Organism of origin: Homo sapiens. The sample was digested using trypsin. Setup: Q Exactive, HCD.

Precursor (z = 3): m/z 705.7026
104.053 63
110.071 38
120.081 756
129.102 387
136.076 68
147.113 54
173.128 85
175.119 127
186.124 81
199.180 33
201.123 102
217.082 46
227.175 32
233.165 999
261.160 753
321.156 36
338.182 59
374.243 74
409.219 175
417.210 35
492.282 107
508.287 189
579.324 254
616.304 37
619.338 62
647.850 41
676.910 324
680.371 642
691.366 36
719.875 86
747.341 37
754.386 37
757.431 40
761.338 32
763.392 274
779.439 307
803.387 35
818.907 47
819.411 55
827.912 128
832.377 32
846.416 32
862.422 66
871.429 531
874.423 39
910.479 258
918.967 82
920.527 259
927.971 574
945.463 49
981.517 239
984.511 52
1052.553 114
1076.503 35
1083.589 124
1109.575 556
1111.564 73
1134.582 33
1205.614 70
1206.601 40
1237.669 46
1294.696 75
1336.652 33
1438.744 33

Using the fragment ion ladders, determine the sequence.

The neutral mass of the precursor (m/z 705.7026, 3+) is 2114.086 Da.

y fragments, read from the C-terminus, starting with one water and one proton (19.018):
y1 175.119: +156.101 = R
y2 338.182: +163.063 = Y
y3 409.219: +71.037 = A
y4 508.287: +99.068 = V
y5 579.324: +71.037 = A
y6 680.371: +101.047 = T
y7 779.439: +99.068 = V
y8 910.479: +131.040 = M
y9 981.517: +71.038 = A
y10 1052.553: +71.036 = A
y11 1109.575: +57.022 = G
y12 1237.669: +128.094 = K
y13 1294.696: +57.027 = G
y15 1438.744: +144.048 = perhaps G + S (order unknown)
Subtracting the last y ion from MH+: 676.35 = unidentified residues

Here is the b series, read from the N-terminus and starting from a proton (1.007):
b2 261.160: +260.153 = perhaps F + L/I (order unknown)
b3 374.243: +113.083 = L/I
b(n) 1134.582: +760.339 = unidentified residues
b(n) 1205.614: +71.032 = A
b(n) 1336.652: +131.038 = M

The complement of y 1438.744 lies 303.11 from b 374.243: unidentified residues

These singly charged ions give only part of the sequence: [260.153 Da]L[303.11 Da][144.048 Da]GKGAAMVTAVAYR. Any L could be I.

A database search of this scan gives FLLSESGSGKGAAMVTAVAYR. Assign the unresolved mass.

The gap of 260.153 is FL, calculated 260.152.
The gap of 303.11 is SES, calculated 303.107.
The gap of 144.048 is GS, calculated 144.053.
The peptide's calculated mass is 2114.083 Da.

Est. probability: 99%
Assigned peaks: immonium M = 104.053 | immonium F = 120.081 | immonium Y = 136.076 | int. LS-CO = 173.128 | y1 = 175.119 | int. GK = 186.124 | int. LL-CO = 199.180 | int. LS = 201.123 | int. SE = 217.082 | int. LL = 227.175 | a2 = 233.165 | b2 = 261.160 | y2-NH3 = 321.156 | y2 = 338.182 | b3 = 374.243 | y3 = 409.219 | y4 = 508.287 | y5 = 579.324 | y12++ = 619.338 | y13++ = 647.850 | y6 = 680.371 | y14++ = 691.366 | y15++ = 719.875 | y16-H2O++ = 754.386 | y16++ = 763.392 | y7 = 779.439 | b8-H2O = 803.387 | y17-H2O++ = 818.907 | y17-H2O++ isotope = 819.411 | y17++ = 827.912 | y18-H2O++ = 862.422 | y18++ = 871.429 | y8 = 910.479 | y19-H2O++ = 918.967 | y19++ = 927.971 | y9 = 981.517 | y20++ = 984.511 | y10 = 1052.553 | y11 = 1109.575 | b12 = 1134.582 | b13 = 1205.614 | y12 = 1237.669 | y13 = 1294.696 | b14 = 1336.652 | y15 = 1438.744